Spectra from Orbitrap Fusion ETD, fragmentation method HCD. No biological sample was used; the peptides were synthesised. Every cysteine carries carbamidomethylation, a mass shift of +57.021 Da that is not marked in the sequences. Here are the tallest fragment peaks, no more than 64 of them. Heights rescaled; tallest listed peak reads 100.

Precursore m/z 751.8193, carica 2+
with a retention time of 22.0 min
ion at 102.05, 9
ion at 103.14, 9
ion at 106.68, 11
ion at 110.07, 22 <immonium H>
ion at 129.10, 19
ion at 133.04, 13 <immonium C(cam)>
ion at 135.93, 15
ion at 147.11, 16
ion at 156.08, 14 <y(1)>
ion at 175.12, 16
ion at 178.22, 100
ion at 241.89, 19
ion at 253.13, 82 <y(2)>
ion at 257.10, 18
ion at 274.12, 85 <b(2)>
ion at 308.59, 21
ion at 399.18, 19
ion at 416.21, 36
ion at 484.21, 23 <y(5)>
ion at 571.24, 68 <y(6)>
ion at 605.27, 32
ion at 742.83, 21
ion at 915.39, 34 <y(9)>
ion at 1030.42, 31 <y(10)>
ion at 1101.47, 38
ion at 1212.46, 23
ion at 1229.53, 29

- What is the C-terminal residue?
  Residue: histidine (H).

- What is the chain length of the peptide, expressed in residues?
  Number of residues: 14.

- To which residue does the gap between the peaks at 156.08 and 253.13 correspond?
  Peak-to-peak difference 97.05; matches proline (P), residue mass 97.05.

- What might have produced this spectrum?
  #1 ICQADGTWSGSSPH	very high